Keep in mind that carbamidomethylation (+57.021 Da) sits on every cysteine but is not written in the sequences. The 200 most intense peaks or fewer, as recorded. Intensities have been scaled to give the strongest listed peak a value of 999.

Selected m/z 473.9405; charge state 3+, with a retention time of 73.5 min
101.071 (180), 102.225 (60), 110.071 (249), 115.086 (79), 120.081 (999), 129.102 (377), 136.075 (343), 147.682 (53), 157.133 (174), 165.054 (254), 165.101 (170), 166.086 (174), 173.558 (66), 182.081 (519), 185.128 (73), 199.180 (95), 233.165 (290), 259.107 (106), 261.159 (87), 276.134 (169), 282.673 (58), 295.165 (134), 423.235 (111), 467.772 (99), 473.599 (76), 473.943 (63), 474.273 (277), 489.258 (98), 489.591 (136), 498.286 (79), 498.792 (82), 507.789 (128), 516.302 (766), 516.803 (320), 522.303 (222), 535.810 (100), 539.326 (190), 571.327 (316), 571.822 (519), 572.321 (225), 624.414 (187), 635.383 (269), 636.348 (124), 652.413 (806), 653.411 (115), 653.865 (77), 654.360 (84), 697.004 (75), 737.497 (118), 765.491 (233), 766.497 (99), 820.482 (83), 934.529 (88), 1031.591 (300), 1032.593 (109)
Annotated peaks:
y_1 +F	166.086
y_3 +TR	423.235
y_4 +V	522.303
y_5 +I	635.383
y_8 +NGK	934.529
y_8(2+)	467.772
y_9 +P	1031.591
y_9(2+)	516.302
y_11(2+) +FQ	653.865
b_2 +IF	261.159
y_9-NH3(2+)	507.789
y_10-H2O(2+)	571.327
y_10-NH3(2+)	571.822
a_2	233.165
prec(3+)	473.943
int FQ	276.134
immonium Q	101.071
immonium F	120.081
y_9(2+) isotope	516.803
y_10-NH3(2+) isotope	572.321
y_9 isotope	1032.593
Candidate: IFQPNGKIVTRF
ID confidence: 0.99
Modified residues: none
Error: -2.6 ppm
Bond coverage: 8 of 11
Neutral mass: 1418.800 Da

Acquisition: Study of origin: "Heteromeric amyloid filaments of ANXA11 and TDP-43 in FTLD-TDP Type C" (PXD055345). The sample was sourced from Homo sapiens. Sample details: material: prefrontal cortex, sarkosyl-insoluble filament extract; clinical group: FTLD-TDP type C; extract: sarkosyl-insoluble, chymotrypsin digest; fraction: 5. The proteins had been digested by chymotrypsin. MS instrument: Q Exactive Plus | fragmentation: HCD.